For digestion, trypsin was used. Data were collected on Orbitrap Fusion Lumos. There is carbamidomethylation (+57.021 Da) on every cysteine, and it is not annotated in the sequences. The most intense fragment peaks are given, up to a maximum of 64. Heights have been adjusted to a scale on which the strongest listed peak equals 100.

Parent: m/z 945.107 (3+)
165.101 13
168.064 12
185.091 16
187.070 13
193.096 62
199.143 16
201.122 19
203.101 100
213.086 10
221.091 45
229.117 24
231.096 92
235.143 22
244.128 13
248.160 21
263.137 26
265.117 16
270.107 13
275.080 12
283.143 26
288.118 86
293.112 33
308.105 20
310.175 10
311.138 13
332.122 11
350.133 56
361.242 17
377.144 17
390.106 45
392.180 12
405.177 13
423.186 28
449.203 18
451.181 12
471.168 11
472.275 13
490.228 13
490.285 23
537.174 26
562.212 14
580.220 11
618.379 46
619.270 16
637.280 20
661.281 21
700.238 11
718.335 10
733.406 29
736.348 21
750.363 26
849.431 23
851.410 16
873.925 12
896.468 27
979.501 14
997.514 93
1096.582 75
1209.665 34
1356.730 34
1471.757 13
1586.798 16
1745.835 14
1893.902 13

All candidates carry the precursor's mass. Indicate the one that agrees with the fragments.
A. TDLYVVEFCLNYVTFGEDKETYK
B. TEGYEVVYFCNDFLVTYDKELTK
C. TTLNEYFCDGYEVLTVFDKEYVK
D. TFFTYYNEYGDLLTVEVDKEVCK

TEGYEVVYFCNDFLVTYDKELTK, labeled B. b and y ions matched to peaks: 1 for A, 16 for B, 1 for C and 0 for D.

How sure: 99%
What each peak is: internal-EG 187.07 | internal-GY-CO 193.10 | internal-VV 199.14 | internal-VT 201.12 | a2 203.10 | b2-H2O 213.09 | internal-GY 221.09 | internal-EV 229.12 | b2 231.10 | internal-VY-CO 235.14 | internal-DK 244.13 | y2 248.16 | internal-VY 263.14 | internal-TY 265.12 | b3-H2O 270.11 | internal-CN 275.08 | internal-YF-CO 283.14 | b3 288.12 | internal-YE 293.11 | internal-FC 308.11 | internal-YF 311.14 | internal-EGY-H2O 332.12 | internal-EGY 350.13 | y3 361.24 | internal-NDF 377.14 | internal-CND 390.11 | internal-YEV 392.18 | a4 423.19 | internal-GYEV 449.20 | b4 451.18 | internal-YFC 471.17 | y4-H2O 472.28 | internal-NDFL 490.23 | y4 490.29 | internal-FCND 537.17 | b5-H2O 562.21 | b5 580.22 | y5 618.38 | b6-H2O 661.28 | y6 733.41 | y7 896.47 | y8-H2O 979.50 | y8 997.51 | y9 1096.58 | y10 1209.67 | y11 1356.73 | y12 1471.76 | y14 1745.84